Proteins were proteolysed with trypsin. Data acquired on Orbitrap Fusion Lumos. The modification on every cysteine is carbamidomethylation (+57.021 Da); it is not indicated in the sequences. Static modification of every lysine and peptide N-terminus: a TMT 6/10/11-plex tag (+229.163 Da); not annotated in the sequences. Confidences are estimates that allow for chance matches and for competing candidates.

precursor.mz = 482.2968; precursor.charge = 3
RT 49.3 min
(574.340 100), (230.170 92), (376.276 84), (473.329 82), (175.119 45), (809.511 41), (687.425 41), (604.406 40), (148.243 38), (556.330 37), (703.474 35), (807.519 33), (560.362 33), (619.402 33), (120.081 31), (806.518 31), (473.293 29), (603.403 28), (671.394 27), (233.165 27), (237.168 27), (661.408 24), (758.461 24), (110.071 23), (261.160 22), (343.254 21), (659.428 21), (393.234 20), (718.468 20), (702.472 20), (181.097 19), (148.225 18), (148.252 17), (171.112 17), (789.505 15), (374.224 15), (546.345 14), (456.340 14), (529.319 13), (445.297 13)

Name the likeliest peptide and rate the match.
SGVTIPTSPK - 0.99

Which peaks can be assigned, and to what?
230.170 whole tag
237.168 y2^2
374.224 b2
376.276 y1
445.297 a3
473.293 b3
473.329 y2
546.345 a4
556.330 b4-18
560.362 y3
574.340 b4
659.428 a5
661.408 y4
687.425 b5
758.461 y5

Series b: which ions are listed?
b2, b3, b4 and b5.

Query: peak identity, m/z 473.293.
The signal at m/z 473.293 corresponds to b3, namely the first 3 residues (SGV), charge 1+.

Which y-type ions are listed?
y1, y2, y3, y4 and y5.

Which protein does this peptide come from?
Programmed cell death protein 4 (PDCD4, A0ABI7W1L7), residues 87 to 96.